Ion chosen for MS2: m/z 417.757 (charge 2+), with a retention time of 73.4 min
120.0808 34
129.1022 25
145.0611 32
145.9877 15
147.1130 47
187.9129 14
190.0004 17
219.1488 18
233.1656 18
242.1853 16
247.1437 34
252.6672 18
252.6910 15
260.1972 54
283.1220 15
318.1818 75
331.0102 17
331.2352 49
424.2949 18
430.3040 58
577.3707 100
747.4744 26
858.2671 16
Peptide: SGLFVALK
Est. probability: 0.99
Could also be: -
PTMs: none | Molecular formula: C40H67N9O10 | Theoretical neutral mass: 833.5011 Da | Explained intensity: 78% | Cleavages seen: 7 of 7 | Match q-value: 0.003 | Protein match: Epidermal growth factor receptor substrate 15-like 1 (LOC113501223, A0A7E5WBN4) | Location: 70-77 | Organism: Trichoplusia ni | Neutral mass: 833.499 Da
Peak labels:
- imm F, 120.08
- y_1-H2O, 129.10
- b_2, 145.06
- y_1, 147.11
- int FV-CO, 219.15
- y_2-H2O, 242.19
- int FV, 247.14
- y_2, 260.20
- int GLF, 318.18
- y_3, 331.24
- y_4, 430.30
- y_5, 577.37
- y_7, 747.47

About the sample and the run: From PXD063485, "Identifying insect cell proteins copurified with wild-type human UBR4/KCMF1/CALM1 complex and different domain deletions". Derived from Trichoplusia ni. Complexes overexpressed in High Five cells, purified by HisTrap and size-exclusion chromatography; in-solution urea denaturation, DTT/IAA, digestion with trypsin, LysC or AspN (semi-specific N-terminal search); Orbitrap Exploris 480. Sample details: strain: High Five cells; material: purified recombinant human UBR4/KCMF1/CALM1 complex with copurified insect proteins; extract: HisTrap affinity and size-exclusion purification. Protease for the digest: trypsin. Run on Orbitrap Exploris 480, fragmented with HCD.